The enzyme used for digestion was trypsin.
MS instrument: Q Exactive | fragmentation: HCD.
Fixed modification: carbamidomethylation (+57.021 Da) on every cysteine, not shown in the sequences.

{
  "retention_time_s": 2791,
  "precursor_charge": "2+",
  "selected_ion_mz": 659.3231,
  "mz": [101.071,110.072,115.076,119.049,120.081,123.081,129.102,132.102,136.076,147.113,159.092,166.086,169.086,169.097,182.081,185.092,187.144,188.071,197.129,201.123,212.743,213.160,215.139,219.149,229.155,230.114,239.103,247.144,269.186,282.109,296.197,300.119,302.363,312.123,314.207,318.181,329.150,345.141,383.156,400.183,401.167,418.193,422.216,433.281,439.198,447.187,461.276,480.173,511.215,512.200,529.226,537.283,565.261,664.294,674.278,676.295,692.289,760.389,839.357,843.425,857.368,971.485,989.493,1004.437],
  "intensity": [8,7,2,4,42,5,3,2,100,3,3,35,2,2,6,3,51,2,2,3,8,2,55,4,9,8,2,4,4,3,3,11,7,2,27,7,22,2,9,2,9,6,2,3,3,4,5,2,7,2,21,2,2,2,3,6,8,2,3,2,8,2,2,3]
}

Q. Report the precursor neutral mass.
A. It is 1316.632 Da, since (m/z − 1.00728) × 2 gives that value.

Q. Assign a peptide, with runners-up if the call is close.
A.
- TIVFPSDTQYF	almost certain

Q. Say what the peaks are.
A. 166.09 y1, 329.15 y2, 857.37 y7, 1004.44 y8, 215.14 b2, 314.21 b3, 461.28 b4, 760.39 b7, 989.49 b9, 439.20 y3-H2O, 839.36 y7-H2O, 197.13 b2-H2O, 296.20 b3-H2O, 843.43 b8-H2O, 971.49 b9-H2O, 187.14 a2, 433.28 a4, 185.09 internal PS, 213.16 internal IV, 219.15 internal VF-CO, 230.11 internal TQ, 247.14 internal VF, 282.11 internal PSD-H2O, 300.12 internal PSD, 345.14 internal DTQ, 401.17 internal PSDT, 447.19 internal FPSD, 529.23 internal PSDTQ, 692.29 internal PSDTQY, 101.07 immonium Q, 120.08 immonium F, 136.08 immonium Y

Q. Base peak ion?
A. The ion immonium Y gives the peak at m/z 136.076; it corresponds to the immonium ion of tyrosine.

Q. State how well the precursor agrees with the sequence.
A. Error +2.1 ppm vs. calculated m/z 659.3217.

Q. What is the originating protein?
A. Outer membrane protein (JBK99_12835, A0A378KCP8), residues 319 to 329 (not unique: other genes encoding it, 3).